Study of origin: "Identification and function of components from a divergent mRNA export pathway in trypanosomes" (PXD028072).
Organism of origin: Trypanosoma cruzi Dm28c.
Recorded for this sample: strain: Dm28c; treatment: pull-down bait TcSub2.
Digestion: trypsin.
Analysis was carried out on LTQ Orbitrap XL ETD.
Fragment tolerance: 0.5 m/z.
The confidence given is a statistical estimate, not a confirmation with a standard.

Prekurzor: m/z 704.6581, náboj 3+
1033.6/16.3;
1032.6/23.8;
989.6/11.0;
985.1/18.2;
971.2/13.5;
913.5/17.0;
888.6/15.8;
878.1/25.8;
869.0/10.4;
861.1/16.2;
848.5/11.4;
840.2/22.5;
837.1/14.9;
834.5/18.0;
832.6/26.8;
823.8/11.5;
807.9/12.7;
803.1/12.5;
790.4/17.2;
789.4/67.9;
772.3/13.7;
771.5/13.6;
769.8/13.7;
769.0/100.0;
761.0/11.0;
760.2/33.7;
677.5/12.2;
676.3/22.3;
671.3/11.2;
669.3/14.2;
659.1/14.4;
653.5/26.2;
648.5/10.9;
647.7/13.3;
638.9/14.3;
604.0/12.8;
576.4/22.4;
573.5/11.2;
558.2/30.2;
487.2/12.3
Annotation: 676.3 [y6], 789.4 [y7 +L], 888.6 [y8 +V], 989.6 [y9 +T], 769.0 [y14^2], 834.5 [y15^2 +M], 878.1 [y16^2 +S], 913.5 [y17^2 +A], 576.4 [b7], 832.6 [b17^2], 861.1 [b18^2 +G], 771.5 [y7-18], 558.2 [b7-18], 790.4 [y7 isotope]
ID: SGAAASMPGM(+15.99)MDTVLNLGMNK
Confidence: weak, 45%
Alternative assignments: SGAAASMPGMM(+15.99)DTVLNLGMNK - weak, 40%
Same sequence; the site is what is uncertain.
Neutral mass: 2110.952 Da